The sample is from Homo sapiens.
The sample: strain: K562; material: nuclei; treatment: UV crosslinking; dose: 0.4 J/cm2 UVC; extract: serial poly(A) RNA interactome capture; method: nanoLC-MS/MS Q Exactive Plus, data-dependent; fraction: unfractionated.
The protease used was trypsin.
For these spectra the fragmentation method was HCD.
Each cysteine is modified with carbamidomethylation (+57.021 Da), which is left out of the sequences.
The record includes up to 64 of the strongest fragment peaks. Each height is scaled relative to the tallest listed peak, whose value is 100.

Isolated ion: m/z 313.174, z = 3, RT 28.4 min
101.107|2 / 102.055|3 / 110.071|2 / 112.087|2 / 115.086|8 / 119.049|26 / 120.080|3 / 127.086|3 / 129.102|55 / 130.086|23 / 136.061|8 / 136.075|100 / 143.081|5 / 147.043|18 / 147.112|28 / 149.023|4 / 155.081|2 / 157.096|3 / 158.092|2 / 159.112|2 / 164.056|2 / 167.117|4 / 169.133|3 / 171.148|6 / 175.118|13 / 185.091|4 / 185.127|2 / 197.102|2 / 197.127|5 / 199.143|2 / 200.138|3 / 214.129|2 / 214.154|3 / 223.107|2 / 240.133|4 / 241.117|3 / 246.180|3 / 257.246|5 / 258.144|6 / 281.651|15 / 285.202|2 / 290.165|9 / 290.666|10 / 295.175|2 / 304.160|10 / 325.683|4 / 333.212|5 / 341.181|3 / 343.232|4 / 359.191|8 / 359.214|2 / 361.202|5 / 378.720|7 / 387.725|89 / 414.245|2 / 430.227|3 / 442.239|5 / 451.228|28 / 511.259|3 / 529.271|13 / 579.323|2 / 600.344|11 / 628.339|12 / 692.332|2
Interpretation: YGRVESVK - 0.98
Modifications: none | Formula: C41H68N12O13 | Share of listed intensity explained: 52% | Backbone bonds with an ion: 5 of 7 | Source protein: Msx2-interacting protein (SPEN, Q96T58) | Protein positions: 29-36 | Organism: Homo sapiens | Measured neutral mass: 936.500 Da | Residues whose order the peaks leave open: R3-E5
Explained peaks:
| m/z | ion |
|---|---|
| 136.075 | Y immonium |
| 387.725 | y7++ |
| 129.102 | y1-H2O |
| 147.112 | y1 |
| 130.086 | y1-NH3 |
| 378.720 | y7-H2O++ |
| 442.239 | GRVE internal |
| 333.212 | y3 |
| 102.055 | E immonium |
| 246.180 | y2 |
| 359.214 | y6++ |
| 112.087 | R-NH3 immonium |
| 101.107 | K immonium |
| 692.332 | b6 |
| 214.129 | GR internal |